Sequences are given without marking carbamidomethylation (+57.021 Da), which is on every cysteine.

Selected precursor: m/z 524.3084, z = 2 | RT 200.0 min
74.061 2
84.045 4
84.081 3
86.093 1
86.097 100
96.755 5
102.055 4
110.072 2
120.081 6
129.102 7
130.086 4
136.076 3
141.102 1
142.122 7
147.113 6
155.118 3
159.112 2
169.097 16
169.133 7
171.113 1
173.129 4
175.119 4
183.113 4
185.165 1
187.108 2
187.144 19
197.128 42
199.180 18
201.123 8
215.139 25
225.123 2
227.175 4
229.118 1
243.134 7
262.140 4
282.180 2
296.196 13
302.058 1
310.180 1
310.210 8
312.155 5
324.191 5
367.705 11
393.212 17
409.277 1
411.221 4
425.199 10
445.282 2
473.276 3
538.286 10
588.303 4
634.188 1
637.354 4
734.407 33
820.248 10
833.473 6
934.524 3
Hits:
1) ITVPVLYDK, 99%
Elemental formula: C50H82N10O14; Mass error: +1.0 ppm; Bond coverage: 8 of 8; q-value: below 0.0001; Measured neutral mass: 1046.602 Da; Residues whose order the peaks leave open: none
Peak labels:
  74.061 Imm-T
  84.081 Imm-K-NH3
  86.097 Imm-L/I
  129.102 y1-H2O
  130.086 y1-NH3
  136.076 Imm-Y
  147.113 y1
  173.129 int(TV-CO)
  183.113 int(TV-H2O)
  187.144 a2
  197.128 b2-H2O
  201.123 int(TV)
  215.139 b2
  262.140 y2
  296.196 b3-H2O
  310.180 y5-H2O(2+)
  310.210 int(PVL)
  367.705 y6(2+)
  409.277 int(VPVL)
  425.199 y3
  473.276 int(PVLY)
  538.286 y4
  588.303 int(PVLYD)
  637.354 y5
  734.407 y6
  833.473 y7
  934.524 y8

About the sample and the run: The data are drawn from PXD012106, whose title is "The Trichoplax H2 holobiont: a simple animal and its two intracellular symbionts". Organism of origin: Trichoplax sp. H2. Recorded for this sample: material: whole animals. The proteins had been digested by trypsin. Acquisition details: instrument Q Exactive, fragmentation HCD.